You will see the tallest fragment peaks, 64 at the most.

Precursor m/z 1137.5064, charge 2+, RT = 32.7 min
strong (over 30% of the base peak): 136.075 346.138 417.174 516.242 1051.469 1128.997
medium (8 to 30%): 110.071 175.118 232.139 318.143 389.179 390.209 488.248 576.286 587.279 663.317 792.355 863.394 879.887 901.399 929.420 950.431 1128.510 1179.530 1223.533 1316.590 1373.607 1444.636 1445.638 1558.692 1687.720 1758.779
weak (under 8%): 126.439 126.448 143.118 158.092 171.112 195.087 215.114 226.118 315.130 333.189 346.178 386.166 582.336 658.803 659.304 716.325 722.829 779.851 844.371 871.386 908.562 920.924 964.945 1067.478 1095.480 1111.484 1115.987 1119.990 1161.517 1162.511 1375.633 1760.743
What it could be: {"(-17.03)-QAYAVAENAGHQTSAESWGTGR": "very high"}
Formula: C96H140N30O35; Monoisotopic mass: 2273.0097 Da; Precursor error: -5.1 ppm; Share of listed intensity explained: 94%; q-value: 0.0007; Source protein: L2 (DASC09_023710, A0AAV5QK44); Location: 49-70; Neutral mass: 2272.998 Da
Ions assigned: 110.071 (immonium H), 136.075 (immonium Y), 143.118 (internal AV-CO), 158.092 (y1-NH3), 171.112 (internal AV), 175.118 (y1), 195.087 (internal GH), 215.114 (y2-NH3), 232.139 (y2), 315.130 (internal AEN), 318.143 (a3), 333.189 (y3), 346.138 (b3), 386.166 (internal AENA), 389.179 (a4), 390.209 (y4), 417.174 (b4), 488.248 (a5), 516.242 (b5), 576.286 (y5), 587.279 (b6), 658.803 (y12^2+), 659.304 (y12^2+ M+1), 663.317 (y6), 716.325 (b7), 722.829 (y14^2+), 779.851 (y15^2+), 792.355 (y7), 844.371 (y16^2+), 863.394 (y8), 871.386 (y17-NH3^2+), 879.887 (y17^2+), 901.399 (b9), 929.420 (y18^2+), 950.431 (y9), 964.945 (y19^2+), 1051.469 (y10), 1067.478 (a11), 1095.480 (b11), 1128.510 (p-H2O^2+), 1128.997 (p-NH3^2+), 1161.517 (y11-H2O), 1162.511 (y11-NH3), 1179.530 (y11), 1223.533 (b12), 1316.590 (y12), 1373.607 (y13), 1444.636 (y14), 1445.638 (y14 M+1), 1558.692 (y15), 1687.720 (y16), 1758.779 (y17)

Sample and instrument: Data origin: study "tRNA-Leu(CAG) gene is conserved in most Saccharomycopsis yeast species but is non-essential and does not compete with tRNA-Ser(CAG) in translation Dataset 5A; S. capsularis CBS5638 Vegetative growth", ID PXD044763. The sample was taken from Saccharomycopsis capsularis. Proteins were digested with trypsin. These are HCD spectra acquired on Q Exactive.